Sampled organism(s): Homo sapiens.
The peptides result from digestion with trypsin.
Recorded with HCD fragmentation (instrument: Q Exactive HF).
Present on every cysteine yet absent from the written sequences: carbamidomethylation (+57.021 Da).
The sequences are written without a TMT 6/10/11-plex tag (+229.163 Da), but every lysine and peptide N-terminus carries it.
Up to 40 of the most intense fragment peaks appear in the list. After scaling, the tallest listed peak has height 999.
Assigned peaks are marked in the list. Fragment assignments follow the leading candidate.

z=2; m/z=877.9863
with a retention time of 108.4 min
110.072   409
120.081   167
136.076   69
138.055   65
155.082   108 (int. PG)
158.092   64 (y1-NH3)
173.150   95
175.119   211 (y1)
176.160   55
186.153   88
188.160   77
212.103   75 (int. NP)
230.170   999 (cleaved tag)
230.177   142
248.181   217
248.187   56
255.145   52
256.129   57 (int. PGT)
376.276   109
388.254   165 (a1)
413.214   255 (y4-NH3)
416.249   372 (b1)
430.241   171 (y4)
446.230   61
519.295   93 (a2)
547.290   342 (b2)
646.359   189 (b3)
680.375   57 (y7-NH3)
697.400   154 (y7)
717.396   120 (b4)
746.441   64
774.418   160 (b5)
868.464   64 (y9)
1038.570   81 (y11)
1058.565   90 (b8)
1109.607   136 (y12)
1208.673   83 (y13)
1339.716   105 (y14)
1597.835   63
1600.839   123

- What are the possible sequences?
  1) WMVAGLGNPGLPGTR - 0.99

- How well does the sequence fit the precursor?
  Compared with the calculated m/z (877.9823), the error amounts to +4.6 ppm.

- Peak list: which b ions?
  b1, b2, b3, b4, b5 and b8.

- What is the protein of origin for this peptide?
  Peptidyl-tRNA hydrolase (PTRH1, Q86Y79), residues 31 to 45.

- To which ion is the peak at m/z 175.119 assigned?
  m/z 175.119 is due to y1, that is, the last residue (R), charge 1+.